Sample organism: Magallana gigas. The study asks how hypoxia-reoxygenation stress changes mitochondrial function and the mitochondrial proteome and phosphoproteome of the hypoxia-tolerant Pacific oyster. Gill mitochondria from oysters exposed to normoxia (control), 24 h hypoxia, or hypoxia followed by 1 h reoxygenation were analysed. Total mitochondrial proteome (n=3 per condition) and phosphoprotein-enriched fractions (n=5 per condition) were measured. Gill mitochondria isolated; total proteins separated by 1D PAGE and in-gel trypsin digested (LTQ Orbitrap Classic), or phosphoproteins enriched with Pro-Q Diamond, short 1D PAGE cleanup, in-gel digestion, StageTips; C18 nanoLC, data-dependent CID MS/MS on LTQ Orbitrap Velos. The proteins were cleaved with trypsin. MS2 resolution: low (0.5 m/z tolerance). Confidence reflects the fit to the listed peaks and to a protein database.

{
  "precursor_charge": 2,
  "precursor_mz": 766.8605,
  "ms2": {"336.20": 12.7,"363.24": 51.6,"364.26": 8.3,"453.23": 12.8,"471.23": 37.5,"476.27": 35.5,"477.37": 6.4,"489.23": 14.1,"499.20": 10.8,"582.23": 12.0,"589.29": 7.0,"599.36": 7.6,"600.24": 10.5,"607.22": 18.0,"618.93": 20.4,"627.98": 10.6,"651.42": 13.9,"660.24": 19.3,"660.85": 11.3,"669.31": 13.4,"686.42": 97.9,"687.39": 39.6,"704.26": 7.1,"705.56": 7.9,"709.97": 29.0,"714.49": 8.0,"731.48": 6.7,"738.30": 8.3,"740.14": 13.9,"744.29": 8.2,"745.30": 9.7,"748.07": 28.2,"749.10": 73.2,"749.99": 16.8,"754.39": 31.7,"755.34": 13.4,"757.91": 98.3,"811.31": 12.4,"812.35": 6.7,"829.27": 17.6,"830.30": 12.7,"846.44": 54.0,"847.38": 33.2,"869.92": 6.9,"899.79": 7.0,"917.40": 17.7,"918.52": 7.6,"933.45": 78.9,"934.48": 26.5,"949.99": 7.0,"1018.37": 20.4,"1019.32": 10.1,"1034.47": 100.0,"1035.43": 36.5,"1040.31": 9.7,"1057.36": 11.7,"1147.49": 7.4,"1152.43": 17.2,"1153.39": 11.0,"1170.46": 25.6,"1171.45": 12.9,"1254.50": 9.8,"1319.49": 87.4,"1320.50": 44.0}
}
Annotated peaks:
- 363.24: y3 +TSR
- 476.27: y4 +I
- 589.29: y5 +L
- 686.42: y6 +P
- 846.44: y7 +C(+57.02)
- 933.45: y8 +S
- 1034.47: y9 +T
- 599.36: y10^2+ +Y
- 627.98: y11^2+ +G
- 336.20: b3 +YDG
- 499.20: b4 +Y
- 600.24: b5 +T
- 1057.36: b9
- 1170.46: b10 +I
- 618.93: y11-H2O^2+
- 582.23: b5-H2O
- 829.27: b7-H2O
- 1152.43: b10-H2O
- 471.23: a4
- 669.31: b6-H2O or y6-NH3
- 1254.50: y11 or b11-NH3
- 757.91: precursor-H2O^2+
- 364.26: y3 iso1
- 477.37: y4 iso1
- 687.39: y6 iso1
- 934.48: y8 iso1
- 1035.43: y9 iso1
- 1153.39: b10-H2O iso1
- 1171.45: b10 iso1
Interpretation: YDGYTSC(+57.02)PLITSR, 90%
Monoisotopic mass: 1531.6977 Da
Share of listed intensity explained: 58%
Neutral mass: 1531.706 Da
Residues whose order the peaks leave open: Y1-D2, T11-R13